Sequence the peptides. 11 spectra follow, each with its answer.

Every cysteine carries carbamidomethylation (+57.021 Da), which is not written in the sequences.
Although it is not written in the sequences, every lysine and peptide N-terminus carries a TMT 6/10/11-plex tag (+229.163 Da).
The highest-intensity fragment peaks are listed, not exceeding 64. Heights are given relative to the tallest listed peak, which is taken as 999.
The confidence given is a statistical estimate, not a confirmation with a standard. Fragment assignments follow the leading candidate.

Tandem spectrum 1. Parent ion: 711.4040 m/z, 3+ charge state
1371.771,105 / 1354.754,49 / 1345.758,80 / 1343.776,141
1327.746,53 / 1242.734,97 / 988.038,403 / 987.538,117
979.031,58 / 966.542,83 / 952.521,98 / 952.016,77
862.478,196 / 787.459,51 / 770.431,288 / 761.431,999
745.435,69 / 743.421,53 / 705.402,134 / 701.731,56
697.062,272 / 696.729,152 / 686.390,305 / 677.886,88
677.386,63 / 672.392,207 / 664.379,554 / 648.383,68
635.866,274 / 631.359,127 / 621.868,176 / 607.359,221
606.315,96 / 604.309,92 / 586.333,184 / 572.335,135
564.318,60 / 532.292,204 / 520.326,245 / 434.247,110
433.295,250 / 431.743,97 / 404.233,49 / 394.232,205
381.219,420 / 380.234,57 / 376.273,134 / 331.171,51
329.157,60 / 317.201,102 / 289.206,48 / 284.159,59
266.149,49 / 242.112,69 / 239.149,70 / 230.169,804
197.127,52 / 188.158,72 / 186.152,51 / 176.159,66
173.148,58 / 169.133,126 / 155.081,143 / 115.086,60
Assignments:
155.081  int PG
169.133  int PV-28
197.127  int PV
230.169  cleaved tag
242.112  int PGS
266.149  int PVS-18
284.159  int PVS
289.206  a1
317.201  b1
376.273  y1
381.219  y6^2
394.232  b5^2
404.233  b2
431.743  y7^2
433.295  y2
434.247  b6-17^2
520.326  y3
532.292  b3
586.333  b9^2
607.359  y4
631.359  b4
635.866  b10^2
664.379  y5
677.386  b11-18^2
677.886  b11-18^2 isotope
686.390  b11^2
705.402  precursor-18^3
743.421  y6-18
761.431  y6
770.431  b5-17
787.459  b5
862.478  y7
1327.746  y12-18
1343.776  a11
1354.754  b11-17
1371.771  b11
Sequences that fit:
1. SSQVRPVSTVTPGSSGK	high

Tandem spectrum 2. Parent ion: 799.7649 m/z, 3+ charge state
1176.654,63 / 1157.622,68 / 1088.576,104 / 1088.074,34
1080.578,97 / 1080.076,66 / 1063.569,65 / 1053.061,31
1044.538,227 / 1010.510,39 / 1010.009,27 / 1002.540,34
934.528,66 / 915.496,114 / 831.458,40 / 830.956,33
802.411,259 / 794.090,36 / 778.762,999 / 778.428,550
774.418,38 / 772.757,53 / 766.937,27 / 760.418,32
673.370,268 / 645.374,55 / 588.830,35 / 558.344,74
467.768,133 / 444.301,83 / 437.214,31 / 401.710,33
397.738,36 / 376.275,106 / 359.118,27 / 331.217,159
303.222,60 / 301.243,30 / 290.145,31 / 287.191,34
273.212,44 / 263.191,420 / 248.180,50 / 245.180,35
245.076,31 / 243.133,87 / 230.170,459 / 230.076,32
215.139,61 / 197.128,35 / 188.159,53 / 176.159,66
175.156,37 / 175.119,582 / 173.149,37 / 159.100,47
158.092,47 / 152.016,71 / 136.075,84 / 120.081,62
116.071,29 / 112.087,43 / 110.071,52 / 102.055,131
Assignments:
102.055  imm E
112.087  imm R-17
120.081  imm F
158.092  y1-17
175.119  y1
230.170  cleaved tag
290.145  y2
303.222  a1
331.217  b1
359.118  int NDE
397.738  y4^2
437.214  y3
444.301  b2
558.344  b3
645.374  a4
673.370  b4
774.418  a5
778.428  precursor-64^3
778.762  precursor-64^3 isotope
794.090  precursor-17^3
802.411  b5
915.496  b6
934.528  y6-64
1044.538  b7
1063.569  y7-64
1157.622  b8
1176.654  y8-64
Sequences that fit:
1. TLNDELEIIEGM[Oxidation]KFDR	fairly high

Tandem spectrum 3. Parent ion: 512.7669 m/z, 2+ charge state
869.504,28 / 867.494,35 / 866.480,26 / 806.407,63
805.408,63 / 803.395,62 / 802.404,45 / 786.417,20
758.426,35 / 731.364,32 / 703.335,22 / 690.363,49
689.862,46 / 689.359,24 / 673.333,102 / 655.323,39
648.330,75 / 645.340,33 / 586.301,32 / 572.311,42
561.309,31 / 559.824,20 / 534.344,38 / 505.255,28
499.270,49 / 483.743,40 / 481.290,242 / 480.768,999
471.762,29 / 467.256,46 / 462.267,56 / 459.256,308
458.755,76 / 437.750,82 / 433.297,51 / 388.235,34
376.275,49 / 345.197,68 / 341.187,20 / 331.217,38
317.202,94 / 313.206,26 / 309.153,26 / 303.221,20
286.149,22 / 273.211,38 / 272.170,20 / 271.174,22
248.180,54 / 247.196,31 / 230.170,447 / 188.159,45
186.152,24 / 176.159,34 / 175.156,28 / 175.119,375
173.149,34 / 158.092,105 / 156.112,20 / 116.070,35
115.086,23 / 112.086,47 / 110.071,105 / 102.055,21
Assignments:
102.055  imm E
112.086  imm R-17
158.092  y1-17
175.119  y1
230.170  cleaved tag
271.174  y2-17
462.267  y4
480.768  precursor-64^2
499.270  b3-64
586.301  b4-64
648.330  y6
673.333  b5-64
786.417  b6-64
Sequences that fit:
1. M[Oxidation]GESSLR	fairly high

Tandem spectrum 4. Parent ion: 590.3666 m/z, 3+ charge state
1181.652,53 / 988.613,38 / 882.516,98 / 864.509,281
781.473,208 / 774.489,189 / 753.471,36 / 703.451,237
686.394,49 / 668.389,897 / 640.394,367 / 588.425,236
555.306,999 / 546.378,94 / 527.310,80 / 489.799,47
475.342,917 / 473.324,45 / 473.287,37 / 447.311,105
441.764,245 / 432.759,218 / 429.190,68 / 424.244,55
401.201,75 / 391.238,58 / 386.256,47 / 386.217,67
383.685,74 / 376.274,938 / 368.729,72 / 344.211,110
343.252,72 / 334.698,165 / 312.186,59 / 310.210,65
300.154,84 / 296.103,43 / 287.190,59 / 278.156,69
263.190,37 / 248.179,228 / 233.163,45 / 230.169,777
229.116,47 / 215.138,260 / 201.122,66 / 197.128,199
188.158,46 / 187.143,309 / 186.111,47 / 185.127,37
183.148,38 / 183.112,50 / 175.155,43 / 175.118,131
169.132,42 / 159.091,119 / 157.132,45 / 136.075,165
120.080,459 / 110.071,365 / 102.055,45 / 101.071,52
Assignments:
157.132  int LA-28
185.127  int LA
187.143  int IT-28
197.128  int IT-18
201.122  int DI-28
215.138  int IT
229.116  int DI
230.169  cleaved tag
287.190  b1
300.154  int LAD
344.211  b2
376.274  y1
401.201  int TLAD
475.342  y2
527.310  a4
555.306  b4
588.425  y3
640.394  a5
668.389  b5
703.451  y4
774.489  y5
781.473  b6
864.509  b7-18
882.516  b7
988.613  y7
Sequences that fit:
1. GGPNIITLADIVK	high

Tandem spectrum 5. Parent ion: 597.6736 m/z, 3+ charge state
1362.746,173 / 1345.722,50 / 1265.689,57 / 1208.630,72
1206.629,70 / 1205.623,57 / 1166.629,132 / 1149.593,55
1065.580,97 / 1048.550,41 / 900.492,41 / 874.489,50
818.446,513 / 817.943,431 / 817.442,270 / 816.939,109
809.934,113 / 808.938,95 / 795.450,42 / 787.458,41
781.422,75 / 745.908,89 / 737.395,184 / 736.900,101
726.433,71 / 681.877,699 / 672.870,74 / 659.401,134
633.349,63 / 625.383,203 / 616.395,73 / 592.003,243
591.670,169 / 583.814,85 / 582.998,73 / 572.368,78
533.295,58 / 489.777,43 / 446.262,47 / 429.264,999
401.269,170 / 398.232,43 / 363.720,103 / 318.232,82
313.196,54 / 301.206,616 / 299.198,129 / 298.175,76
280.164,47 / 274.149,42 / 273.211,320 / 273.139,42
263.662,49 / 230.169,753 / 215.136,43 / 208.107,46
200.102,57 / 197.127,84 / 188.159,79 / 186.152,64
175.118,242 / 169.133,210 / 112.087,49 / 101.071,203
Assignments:
101.071  imm Q
112.087  imm R-17
169.133  int PV-28
175.118  y1
197.127  int PV
230.169  cleaved tag
273.211  a1
280.164  int PVT-18
298.175  int PVT
301.206  b1
401.269  a2
429.264  b2
446.262  y6^2
489.777  y7^2
533.295  y8^2
572.368  y3-17
583.814  y9^2
591.670  precursor-18^3
592.003  precursor-18^3 isotope
625.383  b4
633.349  y10^2
659.401  y4-17
672.870  y11-18^2
681.877  y11^2
726.433  b5
736.900  y12-18^2
737.395  y12-17^2
745.908  y12^2
787.458  y5-17
795.450  b6-18
874.489  y6-17
900.492  b7
1048.550  y8-17
1065.580  y8
1149.593  y9-17
1166.629  y9
1265.689  y10
1345.722  y11-17
1362.746  y11
Sequences that fit:
1. AQPVTSSSQSGKR	high

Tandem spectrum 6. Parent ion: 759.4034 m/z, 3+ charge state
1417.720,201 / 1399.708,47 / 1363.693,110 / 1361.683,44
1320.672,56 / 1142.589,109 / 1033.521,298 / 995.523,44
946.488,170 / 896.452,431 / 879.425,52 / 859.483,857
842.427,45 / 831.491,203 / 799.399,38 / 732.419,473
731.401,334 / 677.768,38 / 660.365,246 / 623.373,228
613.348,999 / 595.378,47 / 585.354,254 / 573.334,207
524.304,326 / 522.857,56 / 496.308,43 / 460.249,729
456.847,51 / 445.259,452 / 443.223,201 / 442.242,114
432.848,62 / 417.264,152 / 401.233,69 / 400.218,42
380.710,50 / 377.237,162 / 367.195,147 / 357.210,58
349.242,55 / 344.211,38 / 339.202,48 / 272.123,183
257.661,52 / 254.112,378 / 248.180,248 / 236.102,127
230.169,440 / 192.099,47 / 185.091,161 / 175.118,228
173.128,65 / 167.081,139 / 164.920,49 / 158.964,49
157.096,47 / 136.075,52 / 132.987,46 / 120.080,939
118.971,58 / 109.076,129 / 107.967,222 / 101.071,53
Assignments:
101.071  imm Q
120.080  imm F
157.096  int PS-28
167.081  int PS-18
175.118  y1
185.091  int PS
230.169  cleaved tag
254.112  int PSS-18
272.123  int PSS
344.211  b2
400.218  int QASL
417.264  a3
442.242  y4-18
443.223  y4-17
445.259  b3
460.249  y4
524.304  b4-18
573.334  y5
585.354  a5
613.348  b5
660.365  y6
731.401  y7
831.491  a7
842.427  y8-17
859.483  b7
946.488  y9
1033.521  y10
1320.672  y13
1399.708  y14-18
1417.720  y14
Sequences that fit:
1. GGTPAFVPSSLSSQASLPTSR	high

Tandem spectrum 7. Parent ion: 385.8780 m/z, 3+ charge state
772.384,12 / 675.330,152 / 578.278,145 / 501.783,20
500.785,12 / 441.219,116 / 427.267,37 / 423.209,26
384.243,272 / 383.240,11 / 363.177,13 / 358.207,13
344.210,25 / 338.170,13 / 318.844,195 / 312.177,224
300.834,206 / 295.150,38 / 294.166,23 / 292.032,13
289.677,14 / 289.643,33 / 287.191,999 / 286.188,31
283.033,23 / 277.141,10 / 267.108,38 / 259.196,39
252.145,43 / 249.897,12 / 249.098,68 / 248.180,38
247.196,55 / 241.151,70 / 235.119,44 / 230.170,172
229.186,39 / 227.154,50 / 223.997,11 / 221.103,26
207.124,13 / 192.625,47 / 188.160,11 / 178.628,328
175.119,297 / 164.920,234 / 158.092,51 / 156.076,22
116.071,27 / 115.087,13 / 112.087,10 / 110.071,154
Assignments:
110.071  imm H
112.087  imm R-17
158.092  y1-17
175.119  y1
207.124  int PH-28
230.170  cleaved tag
235.119  int PH
249.098  int HE-18
259.196  a1
267.108  int HE
287.191  b1
289.643  y4^2
294.166  y2-18
295.150  y2-17
312.177  y2
338.170  y5^2
358.207  b5^2
384.243  b2
423.209  y3-18
441.219  y3
578.278  y4
675.330  y5
772.384  y6
Sequences that fit:
1. GPPPHEHR	high

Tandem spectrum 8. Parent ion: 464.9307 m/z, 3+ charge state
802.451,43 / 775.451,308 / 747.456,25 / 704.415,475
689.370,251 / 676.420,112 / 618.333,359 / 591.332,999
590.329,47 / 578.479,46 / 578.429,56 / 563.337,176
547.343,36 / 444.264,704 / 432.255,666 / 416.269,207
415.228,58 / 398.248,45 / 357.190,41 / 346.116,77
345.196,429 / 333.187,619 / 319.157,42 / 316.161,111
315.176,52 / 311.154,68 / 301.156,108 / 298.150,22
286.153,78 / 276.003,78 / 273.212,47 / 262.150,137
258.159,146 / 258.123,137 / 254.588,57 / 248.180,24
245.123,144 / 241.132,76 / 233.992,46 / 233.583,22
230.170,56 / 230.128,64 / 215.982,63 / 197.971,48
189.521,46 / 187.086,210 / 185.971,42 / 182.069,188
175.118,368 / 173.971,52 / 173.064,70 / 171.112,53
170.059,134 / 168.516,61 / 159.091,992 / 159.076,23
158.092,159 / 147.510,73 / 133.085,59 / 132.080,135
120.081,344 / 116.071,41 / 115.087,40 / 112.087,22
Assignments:
112.087  imm R-17
120.081  imm F
158.092  y1-17
159.076  int AS
159.091  imm W
171.112  int VA
175.118  y1
230.128  int AW-28
230.170  cleaved tag
245.123  y2-17
258.123  int AW
258.159  int WV-28
262.150  y2
286.153  int WV
301.156  y5-17^2
315.176  y3-18
316.161  y3-17
333.187  y3
345.196  b1
357.190  int AWV
415.228  y4-17
416.269  a2
432.255  y4
444.264  b2
563.337  a3
591.332  b3
618.333  y5
676.420  a4
689.370  y6
704.415  b4
747.456  a5
775.451  b5
802.451  y7
Sequences that fit:
1. DVFLAWVASR	high

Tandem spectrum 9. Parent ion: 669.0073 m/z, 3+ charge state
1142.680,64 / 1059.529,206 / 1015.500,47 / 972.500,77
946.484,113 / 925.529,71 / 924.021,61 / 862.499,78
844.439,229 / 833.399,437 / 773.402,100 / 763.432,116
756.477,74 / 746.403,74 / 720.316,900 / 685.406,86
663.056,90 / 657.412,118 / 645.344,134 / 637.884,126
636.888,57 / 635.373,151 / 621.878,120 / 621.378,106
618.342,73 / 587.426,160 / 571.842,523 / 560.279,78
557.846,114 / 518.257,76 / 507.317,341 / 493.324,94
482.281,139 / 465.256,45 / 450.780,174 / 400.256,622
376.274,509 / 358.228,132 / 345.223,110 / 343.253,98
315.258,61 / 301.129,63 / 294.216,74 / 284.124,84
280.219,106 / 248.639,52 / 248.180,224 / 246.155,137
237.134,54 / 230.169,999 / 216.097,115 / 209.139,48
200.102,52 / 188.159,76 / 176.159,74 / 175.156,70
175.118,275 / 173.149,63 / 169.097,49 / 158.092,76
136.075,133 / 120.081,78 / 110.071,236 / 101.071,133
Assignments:
101.071  imm Q
110.071  imm H
136.075  imm Y
158.092  y1-17
175.118  y1
230.169  cleaved tag
246.155  y2
345.223  y3
358.228  b1
465.256  y4-17
482.281  y4
518.257  b2
645.344  y5
720.316  b4
773.402  y6
833.399  b5
844.439  y7
946.484  b6
972.500  y8
1015.500  b7-18
1059.529  y9
Sequences that fit:
1. QCSDLLSQAQYHVAR	high

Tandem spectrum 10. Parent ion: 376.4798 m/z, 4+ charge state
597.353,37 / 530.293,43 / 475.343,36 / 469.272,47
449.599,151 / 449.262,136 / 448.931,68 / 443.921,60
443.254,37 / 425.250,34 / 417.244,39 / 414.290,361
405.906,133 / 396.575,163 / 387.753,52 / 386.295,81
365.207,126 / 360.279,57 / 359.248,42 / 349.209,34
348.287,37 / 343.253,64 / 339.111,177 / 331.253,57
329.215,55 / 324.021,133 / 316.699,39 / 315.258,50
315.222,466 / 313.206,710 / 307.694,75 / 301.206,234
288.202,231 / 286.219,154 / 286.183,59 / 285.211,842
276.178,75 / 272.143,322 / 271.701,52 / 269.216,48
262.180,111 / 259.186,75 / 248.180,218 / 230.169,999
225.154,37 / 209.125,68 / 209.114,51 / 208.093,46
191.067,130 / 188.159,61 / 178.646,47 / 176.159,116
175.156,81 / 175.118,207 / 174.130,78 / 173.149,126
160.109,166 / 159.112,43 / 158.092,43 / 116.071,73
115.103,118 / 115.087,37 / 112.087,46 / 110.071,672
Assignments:
112.087  imm R-17
158.092  y1-17
175.118  y1
209.125  y3^2
230.169  cleaved tag
288.202  y2
307.694  b3^2
315.258  a1
343.253  b1
365.207  b4^2
387.753  y4^2
405.906  b6^3
417.244  y3
597.353  b3-17
Sequences that fit:
1. LRDDKELR	fairly high

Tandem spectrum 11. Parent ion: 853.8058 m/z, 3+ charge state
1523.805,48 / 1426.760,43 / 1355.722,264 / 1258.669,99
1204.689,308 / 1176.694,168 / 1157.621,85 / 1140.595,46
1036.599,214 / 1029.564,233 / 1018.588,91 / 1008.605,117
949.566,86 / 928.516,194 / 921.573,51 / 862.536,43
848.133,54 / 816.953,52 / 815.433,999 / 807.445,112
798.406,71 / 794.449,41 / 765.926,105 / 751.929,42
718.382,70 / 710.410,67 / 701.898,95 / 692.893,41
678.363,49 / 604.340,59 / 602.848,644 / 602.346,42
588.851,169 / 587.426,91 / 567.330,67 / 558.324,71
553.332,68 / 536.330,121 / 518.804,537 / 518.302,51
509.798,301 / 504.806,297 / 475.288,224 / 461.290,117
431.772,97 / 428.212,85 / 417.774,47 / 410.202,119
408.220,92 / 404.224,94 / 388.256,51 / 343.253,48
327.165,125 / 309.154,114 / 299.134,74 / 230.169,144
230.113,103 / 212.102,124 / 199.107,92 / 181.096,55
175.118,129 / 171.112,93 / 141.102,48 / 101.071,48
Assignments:
101.071  imm Q
171.112  int PT-28
175.118  y1
181.096  int PT-18
199.107  int PT
212.102  int PN
230.113  int TQ
230.169  cleaved tag
299.134  int PNS
309.154  int PTQ-18
327.165  int PTQ
388.256  b3^2
404.224  y3
408.220  y7^2
428.212  int PTQT
431.772  b4^2
475.288  b5^2
509.798  b6-18^2
518.804  b6^2
558.324  b7-18^2
567.330  b7^2
587.426  b1
602.848  b8^2
604.340  y5
678.363  y12^2
692.893  b10-18^2
701.898  b10^2
718.382  y6
765.926  b11^2
798.406  y7-17
807.445  b12-18^2
815.433  y7
848.133  precursor-17^3
862.536  b4
921.573  a5
928.516  y8
949.566  b5
1008.605  a6
1018.588  b6-18
1029.564  y9
1036.599  b6
1140.595  y10-17
1157.621  y10
1176.694  a8
1204.689  b8
1258.669  y11
1355.722  y12
1426.760  y13
1523.805  y14
Sequences that fit:
1. KSTSSSPAPTQTLPNSITQR	high

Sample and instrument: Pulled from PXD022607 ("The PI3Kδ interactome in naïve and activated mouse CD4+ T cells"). Sample origin: Mus musculus. Sample conditions: material: CD4+ T cell blasts; extract: streptavidin affinity purification; mixed: p110δ-AviTag vs control pull-down, unstimulated vs TCR-stimulated. The digestion used trypsin. Acquisition details: instrument Q Exactive Plus, fragmentation HCD.